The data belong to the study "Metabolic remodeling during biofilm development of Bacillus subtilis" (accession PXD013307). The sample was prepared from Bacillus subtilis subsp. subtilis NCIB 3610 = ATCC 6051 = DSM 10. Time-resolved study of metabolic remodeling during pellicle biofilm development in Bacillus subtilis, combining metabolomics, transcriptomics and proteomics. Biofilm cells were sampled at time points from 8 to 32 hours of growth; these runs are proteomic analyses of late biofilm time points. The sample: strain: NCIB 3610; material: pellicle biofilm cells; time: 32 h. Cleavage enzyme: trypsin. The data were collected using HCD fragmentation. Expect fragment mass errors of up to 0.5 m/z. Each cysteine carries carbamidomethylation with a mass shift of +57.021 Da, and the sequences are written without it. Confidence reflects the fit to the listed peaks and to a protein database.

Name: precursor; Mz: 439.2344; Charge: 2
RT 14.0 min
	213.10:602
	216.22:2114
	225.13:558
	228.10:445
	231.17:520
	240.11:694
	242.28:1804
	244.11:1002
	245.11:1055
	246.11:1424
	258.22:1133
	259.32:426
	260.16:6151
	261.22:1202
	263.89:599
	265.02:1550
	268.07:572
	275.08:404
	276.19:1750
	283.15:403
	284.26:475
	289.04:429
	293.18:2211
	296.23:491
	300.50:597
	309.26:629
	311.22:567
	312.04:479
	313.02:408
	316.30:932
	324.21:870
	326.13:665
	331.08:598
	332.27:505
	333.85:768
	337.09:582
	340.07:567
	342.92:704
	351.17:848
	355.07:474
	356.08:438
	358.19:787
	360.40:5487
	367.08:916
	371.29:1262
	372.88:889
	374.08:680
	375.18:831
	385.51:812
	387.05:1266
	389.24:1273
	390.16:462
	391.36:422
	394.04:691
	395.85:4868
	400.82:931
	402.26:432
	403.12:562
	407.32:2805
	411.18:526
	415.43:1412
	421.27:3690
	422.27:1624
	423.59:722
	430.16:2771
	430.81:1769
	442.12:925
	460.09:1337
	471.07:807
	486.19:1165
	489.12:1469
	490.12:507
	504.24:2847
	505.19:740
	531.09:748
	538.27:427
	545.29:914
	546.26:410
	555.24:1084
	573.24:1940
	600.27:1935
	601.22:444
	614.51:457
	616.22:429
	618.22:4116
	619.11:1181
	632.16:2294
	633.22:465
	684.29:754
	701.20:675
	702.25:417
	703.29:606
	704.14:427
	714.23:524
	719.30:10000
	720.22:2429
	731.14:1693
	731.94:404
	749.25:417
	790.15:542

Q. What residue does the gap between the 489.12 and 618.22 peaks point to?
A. Subtraction gives 129.10, which matches the residue mass of glutamate (E) (129.04).

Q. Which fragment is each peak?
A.
b3-H2O+: 228.10
b3+: 246.11
y2+: 260.16
y6++: 360.40
y3+: 389.24
y3+ 13C: 390.16
y7++: 395.85
parent-H2O++: 430.16
b5-H2O+: 471.07
y4-H2O+: 486.19
b5+: 489.12
b5+ 13C: 490.12
y4+: 504.24
y4+ 13C: 505.19
b6-H2O+: 600.27
b6+: 618.22
b6+ 13C: 619.11
y5+: 632.16
y5+ 13C: 633.22
b7-NH3+: 714.23
y6+: 719.30
y6+ 13C: 720.22

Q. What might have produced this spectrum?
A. SASKDEIK (confidence 99%)

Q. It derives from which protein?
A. Chaperone protein DnaJ (dnaJ, P17631), residues 15 to 22.

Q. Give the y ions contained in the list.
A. y2, y3, y4, y5, y6 and y7.

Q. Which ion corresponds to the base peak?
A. Ion y6+ is the peak at m/z 719.30: the last 6 residues (SKDEIK), charge 1+.

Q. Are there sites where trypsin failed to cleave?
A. 1, on the C-terminal side of K4.